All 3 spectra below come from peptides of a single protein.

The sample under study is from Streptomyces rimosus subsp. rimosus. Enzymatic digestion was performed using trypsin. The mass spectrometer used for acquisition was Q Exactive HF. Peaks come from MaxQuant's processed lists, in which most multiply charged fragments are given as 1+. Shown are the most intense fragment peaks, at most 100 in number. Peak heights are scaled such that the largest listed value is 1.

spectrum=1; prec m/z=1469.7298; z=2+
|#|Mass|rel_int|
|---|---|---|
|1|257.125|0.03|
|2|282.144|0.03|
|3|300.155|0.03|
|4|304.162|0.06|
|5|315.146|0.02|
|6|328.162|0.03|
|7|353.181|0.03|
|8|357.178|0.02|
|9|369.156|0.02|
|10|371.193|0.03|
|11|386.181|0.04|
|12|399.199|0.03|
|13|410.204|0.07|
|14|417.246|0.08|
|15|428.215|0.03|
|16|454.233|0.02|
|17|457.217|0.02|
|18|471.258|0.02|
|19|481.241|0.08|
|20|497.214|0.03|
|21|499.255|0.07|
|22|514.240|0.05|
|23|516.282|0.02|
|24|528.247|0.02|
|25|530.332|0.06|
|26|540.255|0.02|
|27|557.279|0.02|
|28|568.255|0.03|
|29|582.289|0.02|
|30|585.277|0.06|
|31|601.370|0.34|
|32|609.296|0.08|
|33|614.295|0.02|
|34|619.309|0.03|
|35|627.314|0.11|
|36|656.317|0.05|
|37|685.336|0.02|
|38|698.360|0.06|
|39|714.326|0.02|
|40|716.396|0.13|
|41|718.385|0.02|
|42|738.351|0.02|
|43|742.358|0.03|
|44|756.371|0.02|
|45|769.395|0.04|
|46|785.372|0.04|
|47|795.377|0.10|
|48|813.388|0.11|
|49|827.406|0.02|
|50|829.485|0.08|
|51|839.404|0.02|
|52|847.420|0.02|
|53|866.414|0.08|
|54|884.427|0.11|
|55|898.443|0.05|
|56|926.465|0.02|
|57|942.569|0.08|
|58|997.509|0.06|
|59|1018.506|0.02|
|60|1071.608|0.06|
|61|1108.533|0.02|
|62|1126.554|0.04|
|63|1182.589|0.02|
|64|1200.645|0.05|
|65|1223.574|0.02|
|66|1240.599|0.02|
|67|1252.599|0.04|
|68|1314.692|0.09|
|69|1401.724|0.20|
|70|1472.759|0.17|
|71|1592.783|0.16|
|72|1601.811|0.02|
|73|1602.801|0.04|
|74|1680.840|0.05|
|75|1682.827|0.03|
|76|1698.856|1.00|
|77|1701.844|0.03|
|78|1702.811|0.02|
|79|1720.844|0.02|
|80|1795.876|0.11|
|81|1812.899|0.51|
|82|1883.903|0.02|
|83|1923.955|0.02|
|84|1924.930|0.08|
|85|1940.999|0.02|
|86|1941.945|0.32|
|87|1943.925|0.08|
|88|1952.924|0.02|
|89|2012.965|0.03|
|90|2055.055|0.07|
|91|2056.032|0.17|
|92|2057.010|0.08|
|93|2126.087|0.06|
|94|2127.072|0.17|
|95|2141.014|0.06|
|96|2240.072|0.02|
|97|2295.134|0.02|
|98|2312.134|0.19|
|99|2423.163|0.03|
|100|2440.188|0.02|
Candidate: EVAAGAQWALENPEASNEELLDALIER
Match probability: 99%
Ion assignments: 304.162: y2 +ER, 417.246: y3 +I, 530.332: y4 +L, 601.370: y5 +A, 716.396: y6 +D, 829.485: y7 +L, 942.569: y8 +L, 1071.608: y9 +E, 1200.645: y10 +E, 1314.692: y11 +N, 1401.724: y12 +S, 1472.759: y13 +A, 1601.811: y14 +E, 1698.856: y15 +P, 1812.899: y16 +N, 1941.945: y17 +E, 2055.055: y18 +L, 2126.087: y19 +A, 2312.134: y20 +W, 2440.188: y21 +Q, 300.155: b3 +EVA, 371.193: b4 +A, 428.215: b5 +G, 499.255: b6 +A, 627.314: b7 +Q, 813.388: b8 +W, 884.427: b9 +A, 997.509: b10 +L, 1126.554: b11 +E, 1240.599: b12 +N, 1680.840: y15-18, 1795.876: y16-17, 898.443: y16-17^2, 1923.955: y17-18, 1924.930: y17-17, 2295.134: y20-17, 2423.163: y21-17, 282.144: b3-18, 353.181: b4-18, 410.204: b5-18, 481.241: b6-18, 609.296: b7-18, 795.377: b8-18, 866.414: b9-18, 1108.533: b11-18, 1223.574: b12-17, 471.258: a6, 257.125: internal GAQ, 315.146: internal QW, 328.162: internal AGAQ, 357.178: internal LEN, 386.181: internal AQW, 454.233: internal LENP

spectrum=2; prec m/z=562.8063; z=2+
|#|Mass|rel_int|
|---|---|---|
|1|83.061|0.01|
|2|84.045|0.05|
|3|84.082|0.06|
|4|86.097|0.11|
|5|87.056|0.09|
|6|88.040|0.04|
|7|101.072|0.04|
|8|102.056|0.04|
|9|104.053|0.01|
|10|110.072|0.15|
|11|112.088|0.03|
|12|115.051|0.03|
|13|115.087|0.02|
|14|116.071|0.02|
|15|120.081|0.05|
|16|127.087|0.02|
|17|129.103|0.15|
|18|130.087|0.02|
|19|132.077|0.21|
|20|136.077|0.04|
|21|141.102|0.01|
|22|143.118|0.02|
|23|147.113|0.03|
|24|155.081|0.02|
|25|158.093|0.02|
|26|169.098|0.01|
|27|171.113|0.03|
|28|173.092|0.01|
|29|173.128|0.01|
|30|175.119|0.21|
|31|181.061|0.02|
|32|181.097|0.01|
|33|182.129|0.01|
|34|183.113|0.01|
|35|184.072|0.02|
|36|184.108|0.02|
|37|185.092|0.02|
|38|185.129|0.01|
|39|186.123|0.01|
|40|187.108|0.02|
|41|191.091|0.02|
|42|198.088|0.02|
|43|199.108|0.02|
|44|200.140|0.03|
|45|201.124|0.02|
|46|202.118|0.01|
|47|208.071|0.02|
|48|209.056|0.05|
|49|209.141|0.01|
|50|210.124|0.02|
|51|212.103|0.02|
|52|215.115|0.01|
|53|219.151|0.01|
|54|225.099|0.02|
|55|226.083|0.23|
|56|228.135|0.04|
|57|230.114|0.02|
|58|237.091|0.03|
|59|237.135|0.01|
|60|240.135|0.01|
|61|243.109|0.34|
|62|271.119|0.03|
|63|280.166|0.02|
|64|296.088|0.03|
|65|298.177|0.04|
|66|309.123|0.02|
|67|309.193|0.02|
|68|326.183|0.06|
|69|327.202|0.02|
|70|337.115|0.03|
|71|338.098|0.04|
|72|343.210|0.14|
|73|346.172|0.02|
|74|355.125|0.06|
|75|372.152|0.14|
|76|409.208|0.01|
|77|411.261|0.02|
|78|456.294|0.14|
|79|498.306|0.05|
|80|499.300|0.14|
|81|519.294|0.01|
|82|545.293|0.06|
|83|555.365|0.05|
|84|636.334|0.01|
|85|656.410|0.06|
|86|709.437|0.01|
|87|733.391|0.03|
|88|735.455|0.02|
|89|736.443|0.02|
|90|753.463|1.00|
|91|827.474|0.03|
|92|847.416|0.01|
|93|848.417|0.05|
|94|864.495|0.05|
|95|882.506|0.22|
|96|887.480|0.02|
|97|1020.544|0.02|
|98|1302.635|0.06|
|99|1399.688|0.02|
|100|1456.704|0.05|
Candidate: NQEPTVLPAR
Match probability: 99%
Ion assignments: 175.119: y1 +R, 343.210: y3 +PA, 456.294: y4 +L, 555.365: y5 +V, 656.410: y6 +T, 753.463: y7 +P, 882.506: y8 +E, 243.109: b2 +NQ, 372.152: b3 +E, 158.093: y1-17, 326.183: y3-17, 735.455: y7-18, 736.443: y7-17, 864.495: y8-18, 225.099: b2-18, 226.083: b2-17, 355.125: b3-17, 87.056: a1, 215.115: a2, 141.102: internal PA-28, 169.098: internal PA, 171.113: internal PT-28, 173.128: internal TV-28, 181.097: internal PT-18, 183.113: internal TV-18, 199.108: internal PT, 201.124: internal TV, 280.166: internal PTV-18, 298.177: internal PTV, 411.261: internal PTVL, 84.045: immonium E-18, 86.097: immonium L/I, 101.072: immonium Q, 102.056: immonium E, 112.088: immonium R-17

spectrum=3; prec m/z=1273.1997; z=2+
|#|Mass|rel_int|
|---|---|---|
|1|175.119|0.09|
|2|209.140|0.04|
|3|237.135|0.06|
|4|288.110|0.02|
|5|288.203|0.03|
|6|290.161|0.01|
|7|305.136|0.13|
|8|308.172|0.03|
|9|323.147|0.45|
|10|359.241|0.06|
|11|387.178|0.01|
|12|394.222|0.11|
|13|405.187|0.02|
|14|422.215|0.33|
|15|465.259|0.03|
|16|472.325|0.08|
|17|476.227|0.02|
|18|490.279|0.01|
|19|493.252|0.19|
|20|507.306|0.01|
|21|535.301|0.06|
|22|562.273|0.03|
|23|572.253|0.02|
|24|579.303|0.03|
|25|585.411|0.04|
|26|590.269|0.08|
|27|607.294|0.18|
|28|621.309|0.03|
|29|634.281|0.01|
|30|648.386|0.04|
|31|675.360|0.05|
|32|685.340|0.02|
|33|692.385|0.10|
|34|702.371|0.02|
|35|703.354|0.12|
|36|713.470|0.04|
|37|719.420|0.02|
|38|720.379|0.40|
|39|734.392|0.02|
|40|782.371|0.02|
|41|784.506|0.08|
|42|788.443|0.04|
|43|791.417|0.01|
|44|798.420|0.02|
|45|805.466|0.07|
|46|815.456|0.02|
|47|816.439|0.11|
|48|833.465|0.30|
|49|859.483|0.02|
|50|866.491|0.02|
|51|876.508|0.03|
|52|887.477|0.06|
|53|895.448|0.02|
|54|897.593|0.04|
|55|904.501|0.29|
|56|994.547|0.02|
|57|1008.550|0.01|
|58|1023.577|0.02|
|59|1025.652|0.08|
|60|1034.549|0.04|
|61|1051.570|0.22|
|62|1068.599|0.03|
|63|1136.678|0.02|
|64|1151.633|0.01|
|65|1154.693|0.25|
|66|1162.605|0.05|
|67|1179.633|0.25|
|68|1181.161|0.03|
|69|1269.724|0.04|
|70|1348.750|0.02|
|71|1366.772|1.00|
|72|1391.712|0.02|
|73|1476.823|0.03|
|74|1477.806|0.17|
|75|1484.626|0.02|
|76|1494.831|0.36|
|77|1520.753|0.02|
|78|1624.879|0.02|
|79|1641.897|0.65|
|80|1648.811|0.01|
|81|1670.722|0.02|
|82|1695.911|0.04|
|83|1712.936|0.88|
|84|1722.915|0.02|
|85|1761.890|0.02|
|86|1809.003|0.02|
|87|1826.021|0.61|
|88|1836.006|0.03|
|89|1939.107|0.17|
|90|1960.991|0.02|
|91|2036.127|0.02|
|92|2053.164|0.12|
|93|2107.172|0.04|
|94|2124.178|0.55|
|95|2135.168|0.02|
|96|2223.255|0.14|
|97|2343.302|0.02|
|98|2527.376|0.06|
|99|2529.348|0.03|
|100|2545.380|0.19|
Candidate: GQHVANLLAFQPDEQIAQILAIR
Match probability: 99%
Ion assignments: 175.119: y1 +R, 288.203: y2 +I, 359.241: y3 +A, 472.325: y4 +L, 585.411: y5 +I, 713.470: y6 +Q, 784.506: y7 +A, 897.593: y8 +I, 1025.652: y9 +Q, 1154.693: y10 +E, 1269.724: y11 +D, 1366.772: y12 +P, 1494.831: y13 +Q, 1641.897: y14 +F, 1712.936: y15 +A, 1826.021: y16 +L, 1939.107: y17 +L, 2053.164: y18 +N, 2124.178: y19 +A, 2223.255: y20 +V, 323.147: b3 +GQH, 422.215: b4 +V, 493.252: b5 +A, 607.294: b6 +N, 720.379: b7 +L, 833.465: b8 +L, 904.501: b9 +A, 1051.570: b10 +F, 1179.633: b11 +Q, 1391.712: b13 +PD, 1520.753: b14 +E, 1648.811: b15 +Q, 1761.890: b16 +I, 1960.991: b18 +AQ, 1136.678: y10-18, 1348.750: y12-18, 1476.823: y13-18, 1477.806: y13-17, 1624.879: y14-17, 1695.911: y15-17, 1809.003: y16-17, 2036.127: y18-17, 2107.172: y19-17, 2343.302: y21-17, 305.136: b3-18, 405.187: b4-17, 476.227: b5-17, 590.269: b6-17, 702.371: b7-18, 703.354: b7-17, 815.456: b8-18, 816.439: b8-17, 887.477: b9-17, 1034.549: b10-17, 1162.605: b11-17, 394.222: a4, 465.259: a5, 579.303: a6, 692.385: a7, 805.466: a8, 876.508: a9, 1023.577: a10, 1151.633: a11, 2545.380: precursor, 209.140: internal HV-28, 237.135: internal HV, 308.172: internal HVA

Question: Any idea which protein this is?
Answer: DNA gyrase subunit A (gyrA2, A0ABY3Z2N0).

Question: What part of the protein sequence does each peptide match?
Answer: NQEPTVLPAR (174-183), EVAAGAQWALENPEASNEELLDALIER (210-236), GQHVANLLAFQPDEQIAQILAIR (606-628).

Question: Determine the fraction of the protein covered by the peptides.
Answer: They cover 60 of 874 residues (7%).